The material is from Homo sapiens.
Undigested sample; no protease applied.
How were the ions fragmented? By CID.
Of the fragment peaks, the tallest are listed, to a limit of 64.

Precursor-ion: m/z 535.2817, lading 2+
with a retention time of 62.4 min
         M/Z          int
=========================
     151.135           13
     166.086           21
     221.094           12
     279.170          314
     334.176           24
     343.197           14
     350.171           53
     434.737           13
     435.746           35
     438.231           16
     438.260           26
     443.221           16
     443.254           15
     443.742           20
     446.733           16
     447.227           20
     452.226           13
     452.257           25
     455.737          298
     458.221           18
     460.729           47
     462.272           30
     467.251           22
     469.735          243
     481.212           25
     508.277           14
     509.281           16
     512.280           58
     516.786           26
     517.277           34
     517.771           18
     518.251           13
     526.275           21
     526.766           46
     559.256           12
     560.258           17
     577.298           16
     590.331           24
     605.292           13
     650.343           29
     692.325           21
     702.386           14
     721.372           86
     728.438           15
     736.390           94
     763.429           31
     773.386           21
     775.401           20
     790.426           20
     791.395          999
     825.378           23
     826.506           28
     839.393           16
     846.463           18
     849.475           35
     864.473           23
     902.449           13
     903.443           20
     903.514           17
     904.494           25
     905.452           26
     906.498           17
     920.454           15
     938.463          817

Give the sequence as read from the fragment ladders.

The precursor, m/z 535.2817 with charge state 2+, has neutral mass 1068.549 Da.

y ladder as read from the C-terminus, with water plus a proton (19.018) as the base:
y2 279.170: +260.152 = a gap that fits F + L/I (order open)
y(n) 736.390: +457.220 = an unresolved gap
y(n) 849.475: +113.085 = L/I
y(n) 906.498: +57.023 = G
Delta mass, final y ion to intact peptide (MH+): 163.06 = Y

b ions: N-terminus first, starting mass one proton (1.007):
b2 221.094: +220.087 = a gap that fits G + Y (order open)
b3 334.176: +113.082 = L/I
b4 462.272: +128.096 = K
b5 577.298: +115.026 = D
b6 692.325: +115.027 = D
b7 791.395: +99.070 = V
b8 938.463: +147.068 = F
Between the last b ion and the whole peptide (MH+ - H2O): 113.08 = L/I

Record: peptide YGIKDDVFL, matched; mass 1068.549 Da, calculated. The ladders do not distinguish L from I.

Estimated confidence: near certain, 99%
Interpreted peaks: 221.094 -> b2, 279.170 -> y2, 334.176 -> b3, 460.729 -> b8-H2O(2+), 462.272 -> b4, 469.735 -> b8(2+), 526.275 -> precursor-H2O(2+), 526.766 -> precursor-NH3(2+), 577.298 -> b5, 692.325 -> b6, 736.390 -> y6, 773.386 -> b7-H2O, 791.395 -> b7, 849.475 -> y7, 906.498 -> y8, 920.454 -> b8-H2O, 938.463 -> b8
Looks chimeric with: KYGIQMPSF/2 at m/z 535.77, with 166.086 -> y1, 350.171 -> y3, 481.212 -> y4, 590.331 -> b5, 721.372 -> b6, 905.452 -> b8